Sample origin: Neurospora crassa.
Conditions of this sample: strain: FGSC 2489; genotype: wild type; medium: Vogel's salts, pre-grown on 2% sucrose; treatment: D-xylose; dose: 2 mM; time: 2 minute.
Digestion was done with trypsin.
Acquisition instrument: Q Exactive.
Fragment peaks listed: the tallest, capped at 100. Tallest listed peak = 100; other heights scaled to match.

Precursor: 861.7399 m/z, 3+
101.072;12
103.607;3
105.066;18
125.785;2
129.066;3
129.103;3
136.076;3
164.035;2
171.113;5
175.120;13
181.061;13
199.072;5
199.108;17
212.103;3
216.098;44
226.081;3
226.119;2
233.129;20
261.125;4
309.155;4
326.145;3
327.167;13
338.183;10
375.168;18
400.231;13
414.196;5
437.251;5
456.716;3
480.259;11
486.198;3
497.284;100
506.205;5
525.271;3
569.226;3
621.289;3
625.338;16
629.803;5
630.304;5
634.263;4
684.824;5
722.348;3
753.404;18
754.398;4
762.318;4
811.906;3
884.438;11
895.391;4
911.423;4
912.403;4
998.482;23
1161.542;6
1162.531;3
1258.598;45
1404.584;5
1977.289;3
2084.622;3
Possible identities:
1) SQPTPTQSAGNGAQPYNMQQPPQR (90%)
Mods: none; Formula: C107H167N35O38S; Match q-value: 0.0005; Stretches of unproven order: S1-Q2, P3-T4, P5-Q14, P22-Q23
Marked peaks: 101.072 -> immonium Q | 129.066 -> internal AG | 136.076 -> immonium Y | 171.113 -> internal PT-CO | 175.120 -> y1 | 199.072 -> b2-NH3 | 199.108 -> internal PT | 216.098 -> b2 | 226.119 -> internal QP | 233.129 -> internal PY-CO | 261.125 -> internal PY | 309.155 -> internal QPT-H2O | 327.167 -> internal QPT | 375.168 -> internal PYN | 400.231 -> y3 | 414.196 -> b4 | 480.259 -> y4-NH3 | 497.284 -> y4 | 506.205 -> internal PYNM | 621.289 -> y10-NH3 2+ | 625.338 -> y5 | 629.803 -> y10 2+ | 630.304 -> y10 2+ 13C | 634.263 -> internal PYNMQ | 722.348 -> b7-H2O | 753.404 -> y6 | 762.318 -> internal PYNMQQ | 884.438 -> y7 | 998.482 -> y8 | 1161.542 -> y9 | 1258.598 -> y10